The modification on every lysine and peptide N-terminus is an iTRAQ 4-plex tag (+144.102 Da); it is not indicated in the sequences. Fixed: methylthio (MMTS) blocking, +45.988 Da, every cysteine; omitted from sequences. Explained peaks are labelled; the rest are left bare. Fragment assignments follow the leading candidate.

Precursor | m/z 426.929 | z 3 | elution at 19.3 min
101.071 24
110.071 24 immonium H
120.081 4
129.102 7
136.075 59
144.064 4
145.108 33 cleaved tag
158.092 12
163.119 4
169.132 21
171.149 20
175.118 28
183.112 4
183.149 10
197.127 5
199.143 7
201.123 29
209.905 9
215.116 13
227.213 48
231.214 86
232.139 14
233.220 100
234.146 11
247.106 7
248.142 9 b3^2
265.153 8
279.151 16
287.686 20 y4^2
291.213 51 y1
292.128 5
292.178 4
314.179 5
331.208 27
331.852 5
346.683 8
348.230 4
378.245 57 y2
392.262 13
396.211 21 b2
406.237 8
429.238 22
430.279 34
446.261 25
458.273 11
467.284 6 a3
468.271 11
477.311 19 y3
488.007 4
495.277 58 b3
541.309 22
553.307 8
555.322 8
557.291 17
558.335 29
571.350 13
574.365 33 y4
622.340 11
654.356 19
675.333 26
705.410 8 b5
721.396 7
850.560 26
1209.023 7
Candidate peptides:
* HNVPIPVSK | 0.99
Modifications: only the fixed ones | Theoretical neutral mass: 1277.7699 Da | Measured neutral mass: 1277.765 Da | Residues whose order the peaks leave open: H1-N2, P4-I5
Probable co-eluting peptide: FHQYQVVGR (3+), giving y1 175.118, y2 232.139, y3 331.208, b2 429.238, b3 557.291, y5 558.335, y6 721.396

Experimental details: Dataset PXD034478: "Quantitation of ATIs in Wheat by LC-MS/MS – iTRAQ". The study's record names Triticum aestivum and Triticum turgidum subsp. durum. Sample conditions: material: wholemeal flour (grain); extract: total extractable protein (50% 1-propanol, Tris-HCl, DTT), tryptic peptides; itraq mix: control cultivar (114, 116) and ATI-silenced line (115, 117). The enzyme used for digestion was trypsin. The peptides were measured on Q Exactive HF.